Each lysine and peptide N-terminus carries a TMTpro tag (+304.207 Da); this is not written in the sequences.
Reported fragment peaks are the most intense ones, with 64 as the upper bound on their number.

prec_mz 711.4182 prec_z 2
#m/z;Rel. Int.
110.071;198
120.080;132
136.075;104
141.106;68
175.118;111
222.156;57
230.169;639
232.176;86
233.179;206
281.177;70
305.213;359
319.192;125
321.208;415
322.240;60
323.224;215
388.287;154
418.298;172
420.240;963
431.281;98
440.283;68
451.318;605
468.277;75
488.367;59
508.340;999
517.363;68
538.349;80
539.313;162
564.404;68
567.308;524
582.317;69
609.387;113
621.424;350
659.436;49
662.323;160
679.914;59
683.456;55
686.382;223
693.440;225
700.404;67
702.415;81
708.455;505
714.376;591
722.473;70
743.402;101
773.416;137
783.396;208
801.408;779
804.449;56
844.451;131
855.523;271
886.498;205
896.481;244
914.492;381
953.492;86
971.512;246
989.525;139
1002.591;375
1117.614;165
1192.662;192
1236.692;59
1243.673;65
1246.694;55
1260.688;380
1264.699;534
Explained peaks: y1 at 451.318; y2 at 508.340; y3 at 621.424; y4 at 708.455; y5 at 855.523; y6 at 1002.591; b1 at 420.240; b2 at 567.308; b3 at 714.376; b4 at 801.408; b5 at 914.492; b6 at 971.512; b4-H2O at 783.396; b5-H2O at 896.481; a2 at 539.313; a3 at 686.382; a4 at 773.416; a5 at 886.498; precursor-H2O^2+ at 702.415; immonium F at 120.080; whole tag at 305.213
Match: DFFSIGK
Match confidence: 0.99
Mods: only the fixed ones
Molecular formula: C55[13C]14H106N10[15N]4O17
Cleavages seen: 6 of 6
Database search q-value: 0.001
Species: Mus musculus
Measured neutral mass: 1420.822 Da
Order taken from the database: none

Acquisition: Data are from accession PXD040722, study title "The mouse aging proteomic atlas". In terms of species, the sample is from Mus musculus. Sample conditions: strain: C57BL/6J; genotype: wild type; mixed in run: ages 6, 15, 24 and 30 months. The enzyme used for digestion was trypsin. Mass spectrometer used: Orbitrap Fusion Lumos.